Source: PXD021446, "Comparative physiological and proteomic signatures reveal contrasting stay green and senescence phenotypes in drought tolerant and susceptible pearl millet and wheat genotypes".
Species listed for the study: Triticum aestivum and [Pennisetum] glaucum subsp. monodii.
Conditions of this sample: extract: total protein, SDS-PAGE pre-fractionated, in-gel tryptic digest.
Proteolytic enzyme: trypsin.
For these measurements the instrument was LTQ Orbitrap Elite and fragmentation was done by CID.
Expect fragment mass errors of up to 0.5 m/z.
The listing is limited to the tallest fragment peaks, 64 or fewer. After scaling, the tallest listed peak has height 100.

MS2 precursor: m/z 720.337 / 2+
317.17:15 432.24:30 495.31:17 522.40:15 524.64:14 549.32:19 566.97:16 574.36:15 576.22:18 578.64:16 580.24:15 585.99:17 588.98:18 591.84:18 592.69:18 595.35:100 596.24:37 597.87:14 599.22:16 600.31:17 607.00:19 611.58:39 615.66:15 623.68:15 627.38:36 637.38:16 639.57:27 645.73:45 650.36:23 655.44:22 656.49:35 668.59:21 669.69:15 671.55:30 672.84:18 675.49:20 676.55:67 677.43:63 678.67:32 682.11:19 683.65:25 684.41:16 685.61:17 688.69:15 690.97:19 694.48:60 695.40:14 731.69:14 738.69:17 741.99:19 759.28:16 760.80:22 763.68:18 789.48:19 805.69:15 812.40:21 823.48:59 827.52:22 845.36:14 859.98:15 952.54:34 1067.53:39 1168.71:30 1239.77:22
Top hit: LSATDEEVYDAAR
Confidence: 0.99
Modified residues: none | Elemental formula: C60H94N16O25 | Theoretical neutral mass: 1438.6576 Da | Matched intensity: 30% | Backbone bonds with an ion: 9 of 12 | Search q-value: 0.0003 | Neutral mass: 1438.659 Da
Marked peaks: y3 at 317.17, y4 at 432.24, y5 at 595.35, y6 at 694.48, y7 at 823.48, y8 at 952.54, y9 at 1067.53, y10 at 1168.71, y11 at 1239.77, b8 at 845.36, b8-H2O at 827.52, y5 isotope at 596.24, y6 isotope at 695.40